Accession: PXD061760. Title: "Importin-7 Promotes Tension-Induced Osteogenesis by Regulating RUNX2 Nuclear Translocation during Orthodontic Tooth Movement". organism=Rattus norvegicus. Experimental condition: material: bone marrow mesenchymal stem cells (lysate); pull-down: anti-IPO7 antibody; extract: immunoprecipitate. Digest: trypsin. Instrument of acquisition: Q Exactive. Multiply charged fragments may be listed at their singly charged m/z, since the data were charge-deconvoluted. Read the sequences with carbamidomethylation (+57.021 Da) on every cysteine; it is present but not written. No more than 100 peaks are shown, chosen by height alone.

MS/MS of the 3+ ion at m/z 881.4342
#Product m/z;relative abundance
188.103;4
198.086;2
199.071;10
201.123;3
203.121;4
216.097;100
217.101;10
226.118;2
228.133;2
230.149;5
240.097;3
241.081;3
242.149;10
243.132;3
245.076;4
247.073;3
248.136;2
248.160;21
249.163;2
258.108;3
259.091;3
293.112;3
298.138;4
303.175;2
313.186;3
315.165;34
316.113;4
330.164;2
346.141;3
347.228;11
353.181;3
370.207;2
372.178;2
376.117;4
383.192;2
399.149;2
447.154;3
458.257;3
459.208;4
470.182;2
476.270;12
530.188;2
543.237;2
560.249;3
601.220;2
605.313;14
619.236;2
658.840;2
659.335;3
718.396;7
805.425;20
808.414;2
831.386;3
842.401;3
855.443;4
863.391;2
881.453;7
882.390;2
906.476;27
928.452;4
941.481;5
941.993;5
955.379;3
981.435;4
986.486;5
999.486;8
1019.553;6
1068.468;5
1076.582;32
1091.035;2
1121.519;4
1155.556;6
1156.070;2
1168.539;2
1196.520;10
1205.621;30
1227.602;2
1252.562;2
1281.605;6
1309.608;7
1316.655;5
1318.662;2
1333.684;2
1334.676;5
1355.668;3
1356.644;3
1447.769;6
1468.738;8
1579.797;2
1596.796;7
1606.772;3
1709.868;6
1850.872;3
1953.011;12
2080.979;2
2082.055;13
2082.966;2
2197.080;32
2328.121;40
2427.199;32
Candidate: SQVMDEATALQLQEGLTSIEEVTK and a sodium ion in place of a proton (+21.982 Da), position not fixed by the fragments
Estimated confidence: 90%
Protein match: Plectin (Plec, P30427)
Protein positions: 4040-4063
Organism: Rattus norvegicus
Annotated peaks: 248.160: y2 | 347.228: y3 | 476.270: y4 | 605.313: y5 | 718.396: y6 | 805.425: y7 | 906.476: y8 | 1019.553: y9 | 1076.582: y10 | 1227.602: y11 | 1355.668: y12 | 1468.738: y13 | 1596.796: y14 | 855.443: y15++ | 1953.011: y18 | 2082.055: y19 | 2197.080: y20 | 2328.121: y21 | 2427.199: y22 | 216.097: b2 | 315.165: b3 | 230.149: y2-H2O | 458.257: y4-H2O | 1155.556: y21-H2O++ | 198.086: b2-H2O | 199.071: b2-NH3 | 298.138: b3-NH3 | 188.103: a2 | 201.123: int(SI) | 228.133: int(QV) | 241.081: int(EE-H2O) | 242.149: int(LQ) | 243.132: int(IE) | 245.076: int(DE) | 247.073: int(MD) | 259.091: int(EE) | 313.186: int(ALQ) | 316.113: int(DEA) | 330.164: int(SIE) | 346.141: int(VMD) | 370.207: int(QLQ) | 372.178: int(IEE) | 376.117: int(MDE) | 447.154: int(MDEA) | 459.208: int(SIEE) | 217.101: b2 M+1 | 249.163: y2 M+1